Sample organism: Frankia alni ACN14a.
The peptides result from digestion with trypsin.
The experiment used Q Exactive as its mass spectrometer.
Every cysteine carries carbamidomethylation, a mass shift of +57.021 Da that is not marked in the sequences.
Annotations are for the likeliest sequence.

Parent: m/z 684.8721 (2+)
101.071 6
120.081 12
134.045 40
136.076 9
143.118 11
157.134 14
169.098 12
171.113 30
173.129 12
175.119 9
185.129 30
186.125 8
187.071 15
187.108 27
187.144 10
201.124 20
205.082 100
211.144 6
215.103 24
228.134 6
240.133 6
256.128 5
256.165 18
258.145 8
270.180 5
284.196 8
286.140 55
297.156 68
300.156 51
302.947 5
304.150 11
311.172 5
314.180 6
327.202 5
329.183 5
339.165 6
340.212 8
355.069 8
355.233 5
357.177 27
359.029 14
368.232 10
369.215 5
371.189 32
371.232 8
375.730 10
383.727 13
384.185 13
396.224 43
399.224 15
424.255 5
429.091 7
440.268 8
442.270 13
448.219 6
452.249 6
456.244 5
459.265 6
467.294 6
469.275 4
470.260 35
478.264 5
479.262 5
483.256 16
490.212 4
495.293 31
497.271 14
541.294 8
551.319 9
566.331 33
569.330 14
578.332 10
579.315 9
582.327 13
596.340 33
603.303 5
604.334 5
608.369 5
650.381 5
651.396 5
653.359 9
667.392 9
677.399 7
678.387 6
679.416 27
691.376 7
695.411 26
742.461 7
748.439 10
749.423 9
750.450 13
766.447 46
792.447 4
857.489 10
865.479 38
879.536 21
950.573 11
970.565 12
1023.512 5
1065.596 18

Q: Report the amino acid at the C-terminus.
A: D, that is, aspartate.

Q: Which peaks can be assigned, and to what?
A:
* 134.045 = y1
* 205.082 = y2
* 304.150 = y3
* 490.212 = y5
* 603.303 = y6
* 201.124 = b2
* 369.215 = b4
* 497.271 = b5
* 596.340 = b6
* 695.411 = b7
* 766.447 = b8
* 879.536 = b9
* 950.573 = b10
* 1065.596 = b11
* 187.071 = y2-H2O
* 286.140 = y3-H2O
* 479.262 = b5-H2O
* 578.332 = b6-H2O
* 579.315 = b6-NH3
* 677.399 = b7-H2O
* 678.387 = b7-NH3
* 748.439 = b8-H2O
* 749.423 = b8-NH3
* 173.129 = a2
* 270.180 = a3
* 469.275 = a5
* 256.128 = int SPA
* 256.165 = int ALA
* 284.196 = int VAL
* 297.156 = int PAQ
* 300.156 = int LAD
* 327.202 = int QVV
* 355.233 = int VALA
* 357.177 = int ADVA
* 384.185 = int SPAQ
* 396.224 = int PAQV
* 399.224 = int LADV
* 495.293 = int PAQVV
* 566.331 = int PAQVVA
* 101.071 = Q immonium

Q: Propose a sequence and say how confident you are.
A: LSPAQVVALADVAD
Posterior probability: 0.99

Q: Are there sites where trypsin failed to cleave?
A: Missed cleavages: none.

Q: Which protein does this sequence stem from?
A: Pyridoxamine 5'-phosphate oxidase N-terminal domain-containing protein (FRAAL3751, Q0RJB8), residues 128 to 141.

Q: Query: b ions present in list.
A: b2, b4, b5, b6, b7, b8, b9, b10 and b11.